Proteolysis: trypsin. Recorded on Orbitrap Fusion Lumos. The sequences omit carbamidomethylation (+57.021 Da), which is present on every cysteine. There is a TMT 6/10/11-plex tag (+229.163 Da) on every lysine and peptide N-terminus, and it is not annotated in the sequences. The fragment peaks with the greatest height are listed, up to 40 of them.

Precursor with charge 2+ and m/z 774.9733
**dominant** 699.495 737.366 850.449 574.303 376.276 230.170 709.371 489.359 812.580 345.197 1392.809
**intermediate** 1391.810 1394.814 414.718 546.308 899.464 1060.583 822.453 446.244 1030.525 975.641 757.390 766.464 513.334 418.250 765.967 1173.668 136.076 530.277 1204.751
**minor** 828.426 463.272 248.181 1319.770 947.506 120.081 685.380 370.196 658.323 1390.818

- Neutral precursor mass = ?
  Computed: 1547.932 Da. Method: (m/z − 1.00728) × 2.

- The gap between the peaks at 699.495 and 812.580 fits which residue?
  That is a gap of 113.085, so it matches leucine or isoleucine (L/I) (residue mass 113.084).

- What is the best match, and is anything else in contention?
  {"DTQYLPLLK": "secure"}

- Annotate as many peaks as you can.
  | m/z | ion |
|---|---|
| 136.076 | immonium Y |
| 230.170 | cleaved tag |
| 345.197 | b1+ |
| 376.276 | y1+ |
| 418.250 | a2+ |
| 446.244 | b2+ |
| 489.359 | y2+ |
| 546.308 | a3+ |
| 574.303 | b3+ |
| 699.495 | y4+ |
| 709.371 | a4+ |
| 737.366 | b4+ |
| 765.967 | precursor-H2O++ |
| 766.464 | precursor-NH3++ |
| 812.580 | y5+ |
| 822.453 | a5+ |
| 850.449 | b5+ |
| 947.506 | b6+ |
| 975.641 | y6+ |
| 1060.583 | b7+ |
| 1173.668 | b8+ |
| 1204.751 | y8+ |

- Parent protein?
  Fibrinogen A-alpha chain (O97640), residues 47 to 55; number of other genes with the same peptide: 1.

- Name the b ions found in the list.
  b1, b2, b3, b4, b5, b6, b7 and b8.